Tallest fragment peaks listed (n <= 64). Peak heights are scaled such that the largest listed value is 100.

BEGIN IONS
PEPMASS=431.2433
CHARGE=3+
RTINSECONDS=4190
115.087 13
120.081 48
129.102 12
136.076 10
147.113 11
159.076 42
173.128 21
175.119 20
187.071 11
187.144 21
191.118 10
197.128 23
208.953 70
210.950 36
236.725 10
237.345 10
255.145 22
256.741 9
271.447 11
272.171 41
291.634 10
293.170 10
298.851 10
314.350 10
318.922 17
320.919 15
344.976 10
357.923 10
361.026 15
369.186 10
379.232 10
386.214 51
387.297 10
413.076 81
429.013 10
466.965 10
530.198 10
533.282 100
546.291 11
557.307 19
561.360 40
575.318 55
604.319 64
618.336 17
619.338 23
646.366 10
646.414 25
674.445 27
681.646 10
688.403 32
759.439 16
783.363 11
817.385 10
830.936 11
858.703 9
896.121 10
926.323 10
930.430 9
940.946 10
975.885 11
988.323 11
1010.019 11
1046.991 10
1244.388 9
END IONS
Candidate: KPVYSLAFNPR
P(correct): 99%
Modifications: none
Calculated mass: 1290.7085 Da
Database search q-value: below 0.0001
Protein's organism: Chlamydomonas reinhardtii
Neutral mass: 1290.708 Da
Order not fixed by the main ion series: K1-S5
Fragment assignments:
m/z 533.282: y4
m/z 604.319: y5
m/z 575.318: b5
m/z 386.214: y3
m/z 120.081: imm(F)
m/z 272.171: y2
m/z 688.403: b6
m/z 255.145: y2-17
m/z 175.119: y1
m/z 557.307: b5-18
m/z 759.439: b7
m/z 369.186: y3-17
m/z 136.076: imm(Y)

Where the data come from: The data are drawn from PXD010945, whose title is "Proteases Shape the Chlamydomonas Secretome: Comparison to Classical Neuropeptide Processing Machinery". Sample: Chlamydomonas reinhardtii. Recorded for this sample: material: soluble secretome of mating gametes; extract: SDS-PAGE gel slice, tryptic digest. Protein cleavage by trypsin. The data come from Orbitrap Fusion.